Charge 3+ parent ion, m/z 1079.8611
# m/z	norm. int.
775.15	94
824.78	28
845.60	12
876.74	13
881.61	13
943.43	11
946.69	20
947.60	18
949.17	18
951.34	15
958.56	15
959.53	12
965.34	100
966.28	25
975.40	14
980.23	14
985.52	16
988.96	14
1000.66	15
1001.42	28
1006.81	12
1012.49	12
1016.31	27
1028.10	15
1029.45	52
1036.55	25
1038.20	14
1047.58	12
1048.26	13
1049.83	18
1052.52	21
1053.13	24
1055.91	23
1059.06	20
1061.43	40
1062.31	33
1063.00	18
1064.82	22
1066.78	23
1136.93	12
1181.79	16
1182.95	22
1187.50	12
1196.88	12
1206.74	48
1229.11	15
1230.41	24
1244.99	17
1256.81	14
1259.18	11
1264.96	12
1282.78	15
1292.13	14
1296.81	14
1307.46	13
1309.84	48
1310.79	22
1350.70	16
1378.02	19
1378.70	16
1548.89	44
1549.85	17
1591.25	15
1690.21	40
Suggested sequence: DSAPLPDSLLTAGAPALVPETTDEGTEDDLAR
Confidence: highly likely, 90%
Mods: none; Molecular formula: C137H221N35O55; Intensity explained: 37%; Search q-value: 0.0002; Observed mass: 3236.561 Da
Ions assigned:
- y8, 876.74
- y14, 1548.89
- y14 2+, 775.15
- y15 2+, 824.78
- y18 2+, 965.34
- y20 2+, 1029.45
- y21 2+, 1064.82
- y27 2+, 1378.02
- b14, 1309.84
- b18, 1690.21
- b18 2+, 845.60
- b12 or b24 2+, 1181.79
- b14 iso1, 1310.79
- y14 iso1, 1549.85

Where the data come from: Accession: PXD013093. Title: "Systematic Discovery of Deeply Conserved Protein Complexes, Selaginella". Organism of origin: Selaginella moellendorffii. Experimental condition: run type: fraction series; material: green tissue; extract: native protein extract, size exclusion chromatography; fraction: SEC fraction 12. enzyme=trypsin. Note that the instrument was Orbitrap Fusion Lumos. The fragment scans are low resolution (about ±0.5 m/z).